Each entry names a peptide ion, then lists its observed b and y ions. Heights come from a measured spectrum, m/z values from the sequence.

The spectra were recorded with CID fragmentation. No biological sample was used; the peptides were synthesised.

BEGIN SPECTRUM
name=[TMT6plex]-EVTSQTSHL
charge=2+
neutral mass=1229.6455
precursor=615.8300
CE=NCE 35
# Mass|Relative intensity (%)|assignment
559.3289|100|b3
550.2827|95|b8(2+)
962.4992|78|b7
875.4672|43|b6
269.1608|24|y2
774.4195|21|b5
585.2991|13|y5
356.1928|10|y3
457.2405|10|y4
359.2128|9|b1
458.2812|7|b2
773.3788|7|y7
646.3609|5|b4
672.3311|5|y6
872.4472|5|y8
END SPECTRUM

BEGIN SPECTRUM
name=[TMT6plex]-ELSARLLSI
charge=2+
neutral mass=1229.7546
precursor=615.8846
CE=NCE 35
# Mass|Relative intensity (%)|assignment
559.3289|100|b3
506.8213|10|b7(2+)
393.7372|8|b5(2+)
550.3373|8|b8(2+)
872.5564|8|y8
359.2128|6|b1
759.4723|5|y7
450.2792|4|b6(2+)
601.4032|4|y5
472.2969|3|b2
630.3660|2|b4
219.1339|1|y2
436.7818|1|y8(2+)
672.4403|1|y6
END SPECTRUM

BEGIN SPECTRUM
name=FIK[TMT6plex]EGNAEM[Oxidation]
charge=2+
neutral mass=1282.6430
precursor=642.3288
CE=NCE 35
# Mass|Relative intensity (%)|assignment
618.4177|100|b3
989.5618|91|b7
559.8058|84|b8(2+)
1118.6044|69|b8
512.2526|62|y7(2+)
918.5247|50|b6
747.4603|46|b4
495.2845|45|b7(2+)
666.2399|45|y6
1023.4978|35|y7
537.1973|34|y5
295.0958|27|y2
459.7660|27|b6(2+)
366.1329|23|y3
804.4817|22|b5
568.7946|14|y8(2+)
374.2338|12|b4(2+)
480.1759|11|y4
261.1598|4|b2
END SPECTRUM

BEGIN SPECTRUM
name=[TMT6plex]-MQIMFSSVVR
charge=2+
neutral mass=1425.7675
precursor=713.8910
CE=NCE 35
# Mass|Relative intensity (%)|assignment
733.3938|100|b4
1066.5714|95|y9
489.2693|91|b2
825.4287|84|y7
602.3533|77|b3
938.5128|65|y8
361.2107|57|b1
1252.6631|44|b9
694.3882|42|y6
880.4622|38|b5
1054.5262|33|b7
1153.5947|29|b8
967.4943|23|b6
547.3198|21|y5
460.2878|10|y4
274.1874|5|y2
373.2558|5|y3
347.6978|2|y6(2+)
END SPECTRUM

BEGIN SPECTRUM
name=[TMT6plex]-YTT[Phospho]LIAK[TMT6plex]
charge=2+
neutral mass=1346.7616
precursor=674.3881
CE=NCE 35
# Mass|Relative intensity (%)|assignment
447.3128|100|y2
560.3969|50|y3
901.4634|47|b5
376.2757|43|y1
972.5005|16|b6
393.2336|14|b1
494.2812|14|b2
955.5427|6|y6
788.3793|3|b4
854.4950|3|y5
END SPECTRUM

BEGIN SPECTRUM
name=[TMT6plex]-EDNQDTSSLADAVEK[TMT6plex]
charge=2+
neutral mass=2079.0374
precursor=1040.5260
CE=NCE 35
# Mass|Relative intensity (%)|assignment
831.3682|100|b5
675.4238|99|y4
1405.6281|78|b11
1249.6837|67|y10
474.2397|41|b2
376.2757|26|y1
505.3183|24|y2
861.4879|24|y6
1606.8121|24|y13
790.4508|17|y5
1148.6360|17|y9
1290.6011|16|b10
1704.7761|16|b14
974.5720|14|y7
1575.7335|14|b13
1364.7107|13|y11
604.3867|12|y3
716.3412|12|b4
932.4159|12|b6
1019.4479|11|b7
1219.5640|11|b9
1476.6652|11|b12
1061.6040|10|y8
359.2128|8|b1
1106.4800|8|b8
588.2827|7|b3
1721.8391|6|y14
531.3057|4|y8(2+)
1492.7693|2|y12
END SPECTRUM

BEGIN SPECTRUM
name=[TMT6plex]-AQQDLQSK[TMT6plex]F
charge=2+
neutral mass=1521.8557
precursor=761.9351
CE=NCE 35
# Mass|Relative intensity (%)|assignment
672.3514|100|b4
851.5188|88|y5
679.3956|54|b8(2+)
610.3762|28|y3
913.4941|26|b6
738.4348|23|y4
966.5458|21|y6
1094.6044|16|y7
1222.6630|16|y8
429.2659|14|b2
785.4355|14|b5
301.2073|12|b1
523.3442|12|y2
557.3245|11|b3
1000.5261|9|b7
611.8351|1|y8(2+)
END SPECTRUM

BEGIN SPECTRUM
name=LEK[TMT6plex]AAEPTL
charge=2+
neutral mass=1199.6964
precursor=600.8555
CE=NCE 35
# Mass|Relative intensity (%)|assignment
871.5087|100|b6
330.2024|54|y3
535.3082|31|b8(2+)
742.4661|14|b5
544.3135|8|y8(2+)
484.7843|7|b7(2+)
459.2449|6|y4
233.1496|5|y2
671.4290|4|b4
436.2580|3|b6(2+)
479.7922|2|y7(2+)
530.2820|2|y5
243.1339|1|b2
958.5771|1|y7
END SPECTRUM

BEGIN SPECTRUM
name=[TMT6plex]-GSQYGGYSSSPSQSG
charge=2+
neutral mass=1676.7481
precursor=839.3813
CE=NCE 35
# Mass|Relative intensity (%)|assignment
1203.5480|100|b10
475.2147|47|y5
1116.5159|37|b9
942.4518|30|b7
736.3108|24|y8
1029.4839|23|b8
562.2467|22|y6
665.3456|21|b4
779.3885|18|b6
649.2787|15|y7
722.3671|13|b5
1013.4171|10|y11
502.2823|8|b3
1176.4803|5|y12
1387.6327|5|b12
899.3741|4|y9
956.3956|3|y10
287.1917|2|b1
378.1619|2|y4
291.1299|1|y3
END SPECTRUM